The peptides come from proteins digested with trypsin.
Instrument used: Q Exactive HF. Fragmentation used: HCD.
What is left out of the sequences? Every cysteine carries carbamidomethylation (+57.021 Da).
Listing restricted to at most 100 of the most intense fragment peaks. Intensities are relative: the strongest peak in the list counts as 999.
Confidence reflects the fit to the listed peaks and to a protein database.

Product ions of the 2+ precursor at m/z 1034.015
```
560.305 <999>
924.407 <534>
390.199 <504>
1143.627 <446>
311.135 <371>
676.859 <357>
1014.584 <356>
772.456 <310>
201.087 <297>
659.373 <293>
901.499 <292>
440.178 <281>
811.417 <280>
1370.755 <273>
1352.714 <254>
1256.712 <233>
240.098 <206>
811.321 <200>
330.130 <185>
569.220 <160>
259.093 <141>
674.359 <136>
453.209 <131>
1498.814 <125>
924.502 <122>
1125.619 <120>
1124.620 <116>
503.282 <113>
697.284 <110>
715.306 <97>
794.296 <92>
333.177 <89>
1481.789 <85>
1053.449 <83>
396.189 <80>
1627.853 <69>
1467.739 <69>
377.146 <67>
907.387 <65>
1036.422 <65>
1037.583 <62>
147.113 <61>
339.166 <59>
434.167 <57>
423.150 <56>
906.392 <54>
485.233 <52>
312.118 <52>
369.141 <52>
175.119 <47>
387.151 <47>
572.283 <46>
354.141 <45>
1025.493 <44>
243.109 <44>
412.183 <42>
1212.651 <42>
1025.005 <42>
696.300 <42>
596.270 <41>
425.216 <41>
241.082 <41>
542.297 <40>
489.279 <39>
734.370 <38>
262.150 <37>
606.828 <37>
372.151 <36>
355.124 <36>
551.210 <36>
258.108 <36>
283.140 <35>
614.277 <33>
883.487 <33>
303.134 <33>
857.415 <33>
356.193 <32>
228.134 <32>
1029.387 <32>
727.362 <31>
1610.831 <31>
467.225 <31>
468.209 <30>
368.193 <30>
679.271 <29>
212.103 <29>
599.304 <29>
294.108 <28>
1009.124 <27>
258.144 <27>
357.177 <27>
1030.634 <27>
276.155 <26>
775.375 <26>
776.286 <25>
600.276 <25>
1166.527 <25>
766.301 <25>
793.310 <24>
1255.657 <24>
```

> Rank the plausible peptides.
(-17.03)-QQAEEQNLELELVGLGGEK
Estimated confidence: 99%

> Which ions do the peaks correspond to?
147.11 = y1 | 201.09 = internal-AE | 212.10 = a2 | 228.13 = internal-NL | 240.10 = b2 | 241.08 = internal-EE-H2O | 243.11 = internal-QN | 258.11 = internal-EQ | 258.14 = y2-H2O | 259.09 = internal-EE | 276.16 = y2 | 283.14 = a3 | 294.11 = b3-NH3 | 311.14 = b3 | 312.12 = internal-AEE-H2O | 330.13 = internal-AEE | 333.18 = y3 | 339.17 = internal-NLE-H2O | 354.14 = internal-EQN-H2O | 356.19 = internal-QNL | 357.18 = internal-NLE | 369.14 = internal-EEQ-H2O | 372.15 = internal-EQN | 387.15 = internal-EEQ | 390.20 = y4 | 412.18 = a4 | 423.15 = b4-NH3 | 440.18 = b4 | 485.23 = internal-EQNL | 503.28 = y5 | 542.30 = y6-H2O | 551.21 = b5-H2O | 560.31 = y6 | 569.22 = b5 | 659.37 = y7 | 679.27 = b6-H2O | 697.28 = b6 | 772.46 = y8 | 793.31 = b7-H2O | 794.30 = b7-NH3 | 811.32 = b7 | 883.49 = y9-H2O | 901.50 = y9 | 906.39 = b8-H2O | 907.39 = b8-NH3 | 924.41 = b8 | 1014.58 = y10 | 1025.01 = parent-H2O^2+ | 1025.49 = parent-NH3^2+ | 1036.42 = b9-NH3 | 1053.45 = b9 | 1125.62 = y11-H2O | 1143.63 = y11 | 1166.53 = b10 | 1256.71 = y12 | 1370.76 = y13 | 1481.79 = y14-NH3 | 1498.81 = y14 | 1610.83 = y15-NH3 | 1627.85 = y15

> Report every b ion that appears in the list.
b2, b3, b4, b5, b6, b7, b8, b9 and b10.

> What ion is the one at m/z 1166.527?
m/z 1166.527 is b10: the first 10 residues (QQAEEQNLEL), charge 1+.